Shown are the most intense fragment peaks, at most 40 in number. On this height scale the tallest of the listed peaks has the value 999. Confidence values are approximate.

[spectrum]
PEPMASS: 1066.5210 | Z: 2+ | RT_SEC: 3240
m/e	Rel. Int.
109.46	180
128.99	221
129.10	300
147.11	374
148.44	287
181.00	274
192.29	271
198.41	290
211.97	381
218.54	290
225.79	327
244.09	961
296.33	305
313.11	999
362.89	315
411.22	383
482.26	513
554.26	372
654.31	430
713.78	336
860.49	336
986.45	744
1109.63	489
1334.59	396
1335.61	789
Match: NESLGALINYAGGFAGDAYTK (0.90)
Formula: C95H142N24O32
Bond coverage: 7 of 20
Neutral mass: 2131.027 Da
Fragment ions: y1 +K = 147.11 | y3 +YT = 411.22 | y4 +A = 482.26 | y6 +GD = 654.31 | y10 = 986.45 | y13 +NYA = 1334.59 | b2 +NE = 244.09 | y1-H2O = 129.10 | b3-H2O = 313.11 | b6-H2O = 554.26

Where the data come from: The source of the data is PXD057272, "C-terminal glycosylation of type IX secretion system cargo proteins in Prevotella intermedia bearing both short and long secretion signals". Sample: Prevotella intermedia ATCC 25611 = DSM 20706. The sample: strain: ATCC 25611; medium: brain-heart infusion and tryptic soy broth with hemin, vitamin K and cysteine; time: 24 h growth. Digestion: trypsin. The mass spectrometer was Orbitrap Fusion Lumos.